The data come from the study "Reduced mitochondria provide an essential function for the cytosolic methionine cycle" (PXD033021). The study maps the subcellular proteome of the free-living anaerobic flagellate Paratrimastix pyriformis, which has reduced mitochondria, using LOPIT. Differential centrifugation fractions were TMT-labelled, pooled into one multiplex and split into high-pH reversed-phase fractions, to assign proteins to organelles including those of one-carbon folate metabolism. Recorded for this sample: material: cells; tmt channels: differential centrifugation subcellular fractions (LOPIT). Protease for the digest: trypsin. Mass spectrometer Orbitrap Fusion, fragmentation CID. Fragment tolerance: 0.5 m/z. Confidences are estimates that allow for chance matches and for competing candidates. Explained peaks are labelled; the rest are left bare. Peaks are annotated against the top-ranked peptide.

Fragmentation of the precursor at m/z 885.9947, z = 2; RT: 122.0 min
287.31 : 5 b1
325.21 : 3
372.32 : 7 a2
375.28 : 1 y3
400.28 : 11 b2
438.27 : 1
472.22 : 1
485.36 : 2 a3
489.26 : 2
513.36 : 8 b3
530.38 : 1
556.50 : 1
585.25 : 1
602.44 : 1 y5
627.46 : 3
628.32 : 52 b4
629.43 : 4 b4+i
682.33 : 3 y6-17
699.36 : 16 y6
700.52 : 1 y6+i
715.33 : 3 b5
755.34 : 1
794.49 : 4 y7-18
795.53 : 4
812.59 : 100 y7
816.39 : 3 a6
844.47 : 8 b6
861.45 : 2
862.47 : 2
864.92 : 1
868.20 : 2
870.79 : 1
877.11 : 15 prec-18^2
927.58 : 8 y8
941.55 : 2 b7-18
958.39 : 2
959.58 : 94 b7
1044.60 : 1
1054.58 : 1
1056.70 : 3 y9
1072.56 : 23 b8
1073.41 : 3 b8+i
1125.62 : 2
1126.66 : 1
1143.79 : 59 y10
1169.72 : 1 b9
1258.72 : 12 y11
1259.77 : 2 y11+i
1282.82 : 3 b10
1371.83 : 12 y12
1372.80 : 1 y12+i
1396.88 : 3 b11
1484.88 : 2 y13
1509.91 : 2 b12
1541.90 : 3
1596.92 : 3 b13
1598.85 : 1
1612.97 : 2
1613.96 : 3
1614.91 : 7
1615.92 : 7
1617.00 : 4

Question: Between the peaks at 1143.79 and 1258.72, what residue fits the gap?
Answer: The separation is 114.93, consistent with aspartate (D) at residue mass 115.03.

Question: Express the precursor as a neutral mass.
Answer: Neutral mass = 2 × (m/z − 1.00728) = 1769.975 Da.

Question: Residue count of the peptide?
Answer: Number of residues: 14.

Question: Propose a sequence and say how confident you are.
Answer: [TMT6plex]-GIIDSEDLPLNISR 99%